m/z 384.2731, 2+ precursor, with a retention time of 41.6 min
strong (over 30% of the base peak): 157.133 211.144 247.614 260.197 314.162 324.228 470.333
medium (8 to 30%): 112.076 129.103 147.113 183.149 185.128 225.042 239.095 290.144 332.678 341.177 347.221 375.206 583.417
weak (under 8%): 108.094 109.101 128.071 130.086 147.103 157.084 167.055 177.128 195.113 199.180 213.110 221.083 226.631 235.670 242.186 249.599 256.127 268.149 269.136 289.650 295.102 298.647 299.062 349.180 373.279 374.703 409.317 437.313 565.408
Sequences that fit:
1. AILPIIK - 0.98
Modifications: none | Theoretical neutral mass: 766.5317 Da | Share of listed intensity explained: 43% | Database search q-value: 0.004 | Observed mass: 766.532 Da | Order not shown by the fragments: A1-I2
Peak assignments: 129.103 [y1-H2O], 130.086 [y1-NH3], 147.113 [y1], 157.133 [a2], 185.128 [b2], 235.670 [y4^2+], 242.186 [y2-H2O], 260.197 [y2], 324.228 [internal ILP], 373.279 [y3], 437.313 [internal ILPI], 470.333 [y4], 583.417 [y5]

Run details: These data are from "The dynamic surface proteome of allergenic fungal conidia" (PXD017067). The protease used was trypsin. Data acquired on Q Exactive.